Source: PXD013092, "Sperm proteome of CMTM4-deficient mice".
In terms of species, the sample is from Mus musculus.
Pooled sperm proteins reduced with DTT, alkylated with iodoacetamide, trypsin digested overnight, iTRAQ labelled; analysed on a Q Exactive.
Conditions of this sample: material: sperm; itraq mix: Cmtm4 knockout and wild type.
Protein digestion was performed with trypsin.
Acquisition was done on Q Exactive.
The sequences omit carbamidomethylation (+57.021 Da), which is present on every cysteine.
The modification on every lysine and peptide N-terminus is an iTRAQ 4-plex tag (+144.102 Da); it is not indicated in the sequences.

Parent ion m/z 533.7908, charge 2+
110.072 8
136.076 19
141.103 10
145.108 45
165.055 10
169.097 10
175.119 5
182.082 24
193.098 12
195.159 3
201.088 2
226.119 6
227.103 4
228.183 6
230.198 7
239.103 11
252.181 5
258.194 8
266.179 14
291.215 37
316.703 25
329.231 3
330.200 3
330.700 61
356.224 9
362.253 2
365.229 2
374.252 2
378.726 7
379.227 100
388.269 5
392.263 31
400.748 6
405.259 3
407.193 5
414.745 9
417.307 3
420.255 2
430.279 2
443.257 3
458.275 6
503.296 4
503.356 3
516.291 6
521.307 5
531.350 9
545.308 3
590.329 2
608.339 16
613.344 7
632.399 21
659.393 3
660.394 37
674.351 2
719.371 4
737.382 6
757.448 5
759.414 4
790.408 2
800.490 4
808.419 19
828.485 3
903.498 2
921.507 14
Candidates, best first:
1. KGGEPAGY [99%]
Mods: only the fixed ones
Monoisotopic mass: 1065.5698 Da
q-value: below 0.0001
Source protein: Glutathione hydrolase 1 proenzyme (Ggt1, Q60928)
Location: 561-568
Neutral mass: 1065.567 Da
Assignments: imm(Y) 136.076, int. PA-CO 141.103, cleaved tag 145.108, int. PA 169.097, y1 182.082, int. PAG 226.119, int. EP 227.103, y2 239.103, b4(2+) 330.700, b5(2+) 379.227, y4 407.193, b6(2+) 414.745, b1 417.307, b7(2+) 443.257, a3 503.356, b3 531.350, a4 632.399, b4 660.394, b5 757.448, a6 800.490, b6 828.485